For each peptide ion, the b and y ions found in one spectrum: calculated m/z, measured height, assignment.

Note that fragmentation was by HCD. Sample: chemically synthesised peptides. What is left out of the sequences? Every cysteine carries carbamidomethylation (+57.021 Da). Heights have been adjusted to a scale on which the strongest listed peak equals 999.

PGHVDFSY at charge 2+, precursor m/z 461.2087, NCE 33
155.081 10 b2
182.081 999 y1
253.622 280 b5²⁺
269.113 380 y2
292.140 480 b3
327.156 60 b6²⁺
370.672 60 b7²⁺
391.209 230 b4
506.236 549 b5
653.304 170 b6
740.336 110 b7

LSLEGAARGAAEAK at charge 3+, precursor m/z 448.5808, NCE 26
147.113 60 y1
201.123 160 b2
218.150 180 y2
418.230 10 y4
443.250 10 b4
451.246 260 y10²⁺
515.767 360 y11²⁺
546.288 10 y6
563.796 10 b12²⁺
572.309 719 y12²⁺
615.826 999 y13²⁺
901.485 30 y10
1030.528 20 y11

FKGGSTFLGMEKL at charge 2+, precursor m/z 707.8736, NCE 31
260.197 270 y2
276.171 420 b2
333.192 60 b3
389.239 80 y3
520.280 60 y4
577.301 290 y5
634.339 440 y12²⁺
690.385 180 y6
725.362 70 b7
837.454 70 y7
838.446 140 b8
895.467 90 b9
938.502 40 y8
1025.534 60 y9
1026.508 120 b10
1082.555 90 y10
1139.577 999 y11
1155.550 170 b11

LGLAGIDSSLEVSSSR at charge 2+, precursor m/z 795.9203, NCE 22
284.197 250 b3
349.183 125 y3
355.234 250 b4
412.255 250 b5
436.215 312 y4
525.340 437 b6
535.283 187 y5
640.366 187 b7
654.326 312 y13²⁺
664.326 187 y6
710.868 187 y14²⁺
739.378 125 y15²⁺
777.410 187 y7
864.442 187 y8
951.474 312 y9
1056.557 125 b11
1066.501 999 y10
1155.626 125 b12
1179.585 187 y11
1236.607 624 y12
1307.644 187 y13

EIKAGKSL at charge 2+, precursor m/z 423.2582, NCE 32
132.102 450 y1
219.134 480 y2
243.134 90 b2
302.195 380 y6²⁺
347.229 120 y3
357.711 300 b7²⁺
358.737 140 y7²⁺
404.250 230 y4
442.266 110 b4
475.287 629 y5
499.287 50 b5
603.382 999 y6
714.414 230 b7

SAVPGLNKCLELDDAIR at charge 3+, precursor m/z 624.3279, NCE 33
159.076 500 b2
175.119 210 y1
258.145 170 b3
288.203 40 y2
359.240 320 y3
474.267 340 y4
552.771 10 y9²⁺
589.294 390 y5
616.819 70 y10²⁺
673.840 120 y11²⁺
702.378 410 y6
730.382 80 y12²⁺
758.893 240 y13²⁺
807.419 999 y14²⁺
831.421 340 y7
856.954 30 y15²⁺
927.472 10 b9
944.505 280 y8
1104.535 420 y9
1232.630 110 y10
1346.673 70 y11
1516.779 10 y13

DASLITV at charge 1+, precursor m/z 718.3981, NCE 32
187.071 172 b2
219.134 187 y2
274.103 999 b3
332.218 47 y3
387.187 718 b4
500.271 109 b5
601.319 94 b6

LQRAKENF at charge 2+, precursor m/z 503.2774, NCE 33
166.086 509 y1
242.150 250 b2
280.129 330 y2
299.195 110 b5²⁺
363.716 450 b6²⁺
398.251 360 b3
420.738 659 b7²⁺
446.735 200 y7²⁺
469.288 260 b4
597.383 999 b5
608.304 60 y5
726.426 959 b6
764.405 529 y6
840.469 220 b7
892.464 240 y7

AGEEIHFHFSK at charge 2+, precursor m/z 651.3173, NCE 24
129.066 90 b2
147.113 200 y1
234.145 569 y2
258.108 210 b3
381.213 500 y3
387.151 539 b4
401.703 50 y6²⁺
458.245 80 y7²⁺
461.214 90 b8²⁺
500.235 180 b5
518.272 440 y4
522.767 320 y8²⁺
534.749 140 b9²⁺
578.265 380 b10²⁺
587.288 340 y9²⁺
615.799 480 y10²⁺
637.294 480 b6
665.341 609 y5
784.362 330 b7
802.399 999 y6
915.484 310 y7
921.421 410 b8
1044.526 150 y8
1068.490 390 b9
1155.522 180 b10
1230.590 10 y10

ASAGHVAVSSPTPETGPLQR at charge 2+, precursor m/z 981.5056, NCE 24
424.194 250 b5
523.262 999 b6
594.299 500 b7
693.368 999 b8
867.432 500 b10
897.479 250 y8
1095.579 999 y10
1182.611 250 y11
1269.643 999 y12
1368.712 500 y13
1439.749 999 y14